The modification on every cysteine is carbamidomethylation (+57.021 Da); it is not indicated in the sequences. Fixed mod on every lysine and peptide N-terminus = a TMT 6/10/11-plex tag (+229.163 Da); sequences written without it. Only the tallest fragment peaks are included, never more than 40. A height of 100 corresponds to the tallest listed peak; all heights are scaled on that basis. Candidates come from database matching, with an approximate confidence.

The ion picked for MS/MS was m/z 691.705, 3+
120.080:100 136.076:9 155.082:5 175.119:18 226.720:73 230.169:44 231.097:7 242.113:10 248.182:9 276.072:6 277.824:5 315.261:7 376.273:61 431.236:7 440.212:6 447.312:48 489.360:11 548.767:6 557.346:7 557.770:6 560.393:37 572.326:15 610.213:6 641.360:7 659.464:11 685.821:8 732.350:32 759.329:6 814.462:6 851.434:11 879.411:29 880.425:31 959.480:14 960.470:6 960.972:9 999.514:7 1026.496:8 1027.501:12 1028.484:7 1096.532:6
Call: NLDCFFSATEVLAK
Confidence: very strong, 99%
Monoisotopic mass: 2072.1018 Da; Share of listed intensity explained: 61%; Precursor neutral mass: 2072.093 Da; Residues whose order the peaks leave open: N1-D3, S7-E10
What each peak is:
F immonium 120.080
y1 376.273
y2 447.312
cleaved tag 230.169
y3 560.393
b4 732.350
b5 isotope 880.425
b5 879.411
b3 572.326
y4 659.464
a5 851.434
b6 1026.496
int. TE 231.097

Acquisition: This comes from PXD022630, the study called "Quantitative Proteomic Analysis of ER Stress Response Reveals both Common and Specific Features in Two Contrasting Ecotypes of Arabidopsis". Sample origin: Arabidopsis thaliana. Experimental condition: material: whole seedlings. Proteolytic enzyme: trypsin. Fragmentation: HCD; instrument: Q Exactive.